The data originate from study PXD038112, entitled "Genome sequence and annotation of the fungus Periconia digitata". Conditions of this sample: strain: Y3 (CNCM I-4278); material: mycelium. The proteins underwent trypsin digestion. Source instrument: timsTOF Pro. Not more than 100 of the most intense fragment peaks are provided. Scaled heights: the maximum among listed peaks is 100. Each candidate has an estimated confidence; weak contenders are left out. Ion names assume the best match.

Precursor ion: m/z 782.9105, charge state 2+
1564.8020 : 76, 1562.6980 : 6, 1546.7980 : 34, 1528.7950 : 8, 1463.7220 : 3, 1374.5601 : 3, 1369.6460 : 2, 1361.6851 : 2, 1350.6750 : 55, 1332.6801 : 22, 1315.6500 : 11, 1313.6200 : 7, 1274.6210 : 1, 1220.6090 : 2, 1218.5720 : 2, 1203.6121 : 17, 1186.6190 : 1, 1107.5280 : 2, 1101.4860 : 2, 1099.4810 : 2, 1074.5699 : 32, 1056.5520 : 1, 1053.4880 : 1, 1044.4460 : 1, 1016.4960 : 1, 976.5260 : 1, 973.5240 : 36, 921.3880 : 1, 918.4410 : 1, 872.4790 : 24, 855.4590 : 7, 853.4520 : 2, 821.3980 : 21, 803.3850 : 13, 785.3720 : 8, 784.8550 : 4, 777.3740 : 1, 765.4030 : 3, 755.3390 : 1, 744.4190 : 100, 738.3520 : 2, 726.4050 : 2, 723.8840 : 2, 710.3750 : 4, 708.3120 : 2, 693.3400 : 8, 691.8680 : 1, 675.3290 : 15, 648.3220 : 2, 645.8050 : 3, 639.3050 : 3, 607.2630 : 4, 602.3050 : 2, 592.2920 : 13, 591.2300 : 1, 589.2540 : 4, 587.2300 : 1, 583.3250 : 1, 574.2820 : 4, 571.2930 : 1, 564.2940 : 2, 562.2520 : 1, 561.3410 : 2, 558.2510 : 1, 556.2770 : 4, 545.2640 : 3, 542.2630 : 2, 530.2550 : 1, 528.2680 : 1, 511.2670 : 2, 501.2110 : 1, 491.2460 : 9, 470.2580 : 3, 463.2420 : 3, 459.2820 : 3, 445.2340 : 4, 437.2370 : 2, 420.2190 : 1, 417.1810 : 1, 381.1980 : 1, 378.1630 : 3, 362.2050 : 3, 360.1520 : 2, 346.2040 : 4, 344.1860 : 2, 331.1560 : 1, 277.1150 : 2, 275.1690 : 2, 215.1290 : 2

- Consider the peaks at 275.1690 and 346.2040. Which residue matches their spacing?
  Subtraction gives 71.0350, which matches the residue mass of alanine (A) (71.0371).

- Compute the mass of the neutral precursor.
  Using (m/z − 1.00728) × 2, the mass is 1563.806 Da.

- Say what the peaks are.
  275.1690: y3
346.2040: y4
744.4190: y8
872.4790: y9
973.5240: y10
1074.5699: y11
1203.6121: y12
602.3050: y12^2
1350.6750: y13
362.2050: b3
491.2460: b4
592.2920: b5
693.3400: b6
821.3980: b7
918.4410: b8
1361.6851: b13
726.4050: y8-H2O
1056.5520: y11-H2O
1332.6801: y13-H2O
574.2820: b5-H2O
675.3290: b6-H2O
803.3850: b7-H2O
564.2940: a5
1564.8020: p
277.1150: internal-FE
331.1560: internal-TTQ
360.1520: internal-FET-H2O
378.1630: internal-FET
470.2580: internal-PSTLA

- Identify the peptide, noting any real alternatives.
  TLFETTQPSTLAAGK (secure)